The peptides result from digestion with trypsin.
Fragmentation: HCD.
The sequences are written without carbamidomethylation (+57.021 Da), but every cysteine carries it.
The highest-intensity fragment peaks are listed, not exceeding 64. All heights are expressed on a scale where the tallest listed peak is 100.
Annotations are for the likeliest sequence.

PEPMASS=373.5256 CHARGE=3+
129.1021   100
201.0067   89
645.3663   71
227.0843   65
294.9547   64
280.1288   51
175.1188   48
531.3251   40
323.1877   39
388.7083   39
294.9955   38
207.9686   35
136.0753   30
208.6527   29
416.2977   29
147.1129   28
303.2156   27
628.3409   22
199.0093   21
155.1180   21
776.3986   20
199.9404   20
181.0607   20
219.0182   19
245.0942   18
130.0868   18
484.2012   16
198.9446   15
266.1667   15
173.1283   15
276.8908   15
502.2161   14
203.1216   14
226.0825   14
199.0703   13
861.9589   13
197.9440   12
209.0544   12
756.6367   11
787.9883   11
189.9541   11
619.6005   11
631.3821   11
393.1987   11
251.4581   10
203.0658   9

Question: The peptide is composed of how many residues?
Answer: The peptide has 9 residues.

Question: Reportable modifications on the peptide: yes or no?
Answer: No modifications to list.

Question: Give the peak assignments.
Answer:
y1 175.1188
y2 303.2156
y3 416.2977
y3++ 208.6527
y4 531.3251
y4++ 266.1667
y5 645.3663
y5++ 323.1877
y6++ 388.7083
y5-NH3 628.3409
b2-H2O 226.0825

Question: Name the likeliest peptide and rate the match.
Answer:
1) ENVMNDIKR - near certain, 99%

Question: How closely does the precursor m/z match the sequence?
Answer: The theoretical value, m/z 373.5256, yields a relative error of 0.0 ppm.